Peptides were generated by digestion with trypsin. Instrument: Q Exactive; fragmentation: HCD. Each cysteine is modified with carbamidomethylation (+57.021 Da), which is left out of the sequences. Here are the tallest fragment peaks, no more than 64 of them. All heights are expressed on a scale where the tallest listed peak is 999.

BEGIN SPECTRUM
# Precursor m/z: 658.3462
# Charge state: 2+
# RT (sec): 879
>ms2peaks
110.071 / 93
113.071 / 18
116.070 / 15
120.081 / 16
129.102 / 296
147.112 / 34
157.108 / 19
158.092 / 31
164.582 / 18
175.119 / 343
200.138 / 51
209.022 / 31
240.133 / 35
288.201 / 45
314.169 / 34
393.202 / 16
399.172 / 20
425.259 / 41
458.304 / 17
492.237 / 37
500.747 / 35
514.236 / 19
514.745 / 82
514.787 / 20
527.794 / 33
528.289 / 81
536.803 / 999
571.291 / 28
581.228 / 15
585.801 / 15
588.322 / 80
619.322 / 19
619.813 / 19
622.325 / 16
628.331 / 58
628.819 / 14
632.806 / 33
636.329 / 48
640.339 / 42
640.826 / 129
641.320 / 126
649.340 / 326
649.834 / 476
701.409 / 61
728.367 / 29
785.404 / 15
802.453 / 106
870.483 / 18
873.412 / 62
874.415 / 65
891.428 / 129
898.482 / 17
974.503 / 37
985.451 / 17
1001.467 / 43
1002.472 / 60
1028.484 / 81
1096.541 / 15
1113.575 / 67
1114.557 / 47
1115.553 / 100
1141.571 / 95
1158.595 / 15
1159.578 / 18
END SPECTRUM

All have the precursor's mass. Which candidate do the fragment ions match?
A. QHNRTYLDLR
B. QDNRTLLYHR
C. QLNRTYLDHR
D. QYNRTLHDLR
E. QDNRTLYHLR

E = QDNRTLYHLR. b and y ions with a match: 6 for A, 9 for B, 3 for C, 6 for D and 14 for E.

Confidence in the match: 0.99
Fragment assignments: H immonium 110.07, y1-H2O 157.11, y1-NH3 158.09, y1 175.12, y2 288.20, y3 425.26, b4 514.24, b8++ 514.75, y8-H2O++ 527.79, y8-NH3++ 528.29, y8++ 536.80, b9++ 571.29, y9-NH3++ 585.80, y4 588.32, prec-H2O++ 649.34, prec-NH3++ 649.83, y5 701.41, b6 728.37, y6 802.45, b7-H2O 873.41, b7-H2O M+1 874.42, b7 891.43, b8 1028.48, a9 1113.58, b9 1141.57